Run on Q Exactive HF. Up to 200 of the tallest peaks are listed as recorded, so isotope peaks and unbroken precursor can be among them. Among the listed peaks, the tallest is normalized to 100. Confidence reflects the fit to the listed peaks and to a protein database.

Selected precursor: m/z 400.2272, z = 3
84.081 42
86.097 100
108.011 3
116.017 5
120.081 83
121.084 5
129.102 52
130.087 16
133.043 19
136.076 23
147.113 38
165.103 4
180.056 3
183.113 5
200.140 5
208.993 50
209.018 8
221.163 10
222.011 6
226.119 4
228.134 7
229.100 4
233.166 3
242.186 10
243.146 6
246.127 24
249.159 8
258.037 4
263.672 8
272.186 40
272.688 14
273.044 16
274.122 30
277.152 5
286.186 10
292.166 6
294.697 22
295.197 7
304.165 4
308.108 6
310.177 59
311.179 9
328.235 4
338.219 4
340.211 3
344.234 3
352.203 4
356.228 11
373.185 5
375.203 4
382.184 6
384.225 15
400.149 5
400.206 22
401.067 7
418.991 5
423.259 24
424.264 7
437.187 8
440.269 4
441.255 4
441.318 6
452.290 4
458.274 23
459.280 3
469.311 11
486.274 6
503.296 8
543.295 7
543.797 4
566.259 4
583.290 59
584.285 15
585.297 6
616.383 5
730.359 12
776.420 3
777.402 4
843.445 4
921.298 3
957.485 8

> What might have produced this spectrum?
{"LKNLFC(cam)LYK": 0.99}

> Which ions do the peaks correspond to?
* 84.081 = imm K-NH3
* 86.097 = imm L/I
* 120.081 = imm F
* 121.084 = imm F iso1
* 129.102 = y1-H2O
* 130.087 = y1-NH3
* 133.043 = imm C(cam)
* 136.076 = imm Y
* 147.113 = y1
* 200.140 = internal NL-CO
* 228.134 = internal NL
* 242.186 = b2
* 243.146 = internal KN
* 246.127 = internal C(cam)L-CO
* 249.159 = internal LY-CO
* 274.122 = internal C(cam)L
* 277.152 = internal LY
* 292.166 = y2-H2O
* 308.108 = internal FC(cam)
* 310.177 = y2
* 311.179 = y2 iso1
* 328.235 = a3
* 338.219 = b3-H2O
* 356.228 = b3
* 375.203 = internal NLF
* 423.259 = y3
* 424.264 = y3 iso1
* 437.187 = internal C(cam)LY
* 441.318 = a4
* 452.290 = b4-NH3
* 469.311 = b4
* 503.296 = internal KNLF
* 543.295 = y8^2
* 543.797 = y8^2 iso1
* 566.259 = y4-NH3
* 583.290 = y4
* 584.285 = y4 iso1
* 585.297 = y4 iso2
* 616.383 = b5
* 730.359 = y5
* 776.420 = b6
* 843.445 = y6
* 957.485 = y7

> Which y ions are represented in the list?
y1, y2, y3, y4, y5, y6, y7 and y8.

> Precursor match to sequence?
Compared with the calculated m/z (400.2266), the error amounts to +1.5 ppm.

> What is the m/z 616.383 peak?
m/z 616.383 corresponds to b5, i.e. the first 5 residues (LKNLF), charge 1+.